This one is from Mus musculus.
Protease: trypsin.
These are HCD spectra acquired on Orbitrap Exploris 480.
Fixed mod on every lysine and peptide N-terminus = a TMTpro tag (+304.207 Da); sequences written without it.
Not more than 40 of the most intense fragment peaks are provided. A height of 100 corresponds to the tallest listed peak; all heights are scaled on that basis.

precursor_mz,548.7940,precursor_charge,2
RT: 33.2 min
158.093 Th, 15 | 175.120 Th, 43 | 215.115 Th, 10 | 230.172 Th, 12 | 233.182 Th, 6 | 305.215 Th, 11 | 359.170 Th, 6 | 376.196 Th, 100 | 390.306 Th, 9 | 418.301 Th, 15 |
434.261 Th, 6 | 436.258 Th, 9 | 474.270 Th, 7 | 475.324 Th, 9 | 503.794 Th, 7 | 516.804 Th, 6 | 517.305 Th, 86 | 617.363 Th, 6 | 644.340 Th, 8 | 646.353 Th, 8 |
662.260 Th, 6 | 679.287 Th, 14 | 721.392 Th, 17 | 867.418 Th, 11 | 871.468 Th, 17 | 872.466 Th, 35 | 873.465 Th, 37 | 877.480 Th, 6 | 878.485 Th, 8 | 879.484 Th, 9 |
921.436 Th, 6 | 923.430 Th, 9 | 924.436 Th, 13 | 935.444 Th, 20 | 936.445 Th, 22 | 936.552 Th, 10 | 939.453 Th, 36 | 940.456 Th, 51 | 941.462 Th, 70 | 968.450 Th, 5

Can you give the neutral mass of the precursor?
1095.573 Da, from (m/z − 1.00728) × 2.

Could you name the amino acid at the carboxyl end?
R, arginine.

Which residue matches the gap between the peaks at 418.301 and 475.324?
Spacing 57.023 -> glycine (G), residue mass 57.021.

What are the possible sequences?
IGMDGSGR (almost certain)

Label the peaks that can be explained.
y4 at 376.20 | y1 at 175.12 | b4 at 721.39 | y1-NH3 at 158.09 | b1 at 418.30 | y7 at 679.29 | intact tag at 305.22 | y2-NH3 at 215.12 | a1 at 390.31 | b2 at 475.32 | y7-NH3 at 662.26 | y4-NH3 at 359.17

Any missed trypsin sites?
Count: 0.

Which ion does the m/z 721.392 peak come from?
The annotation at m/z 721.392 is b4, which stands for the first 4 residues (IGMD), charge 1+.

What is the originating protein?
Prolow-density lipoprotein receptor-related protein 1 (Lrp1, Q91ZX7), residues 3174 to 3181.

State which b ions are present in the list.
b1, b2 and b4.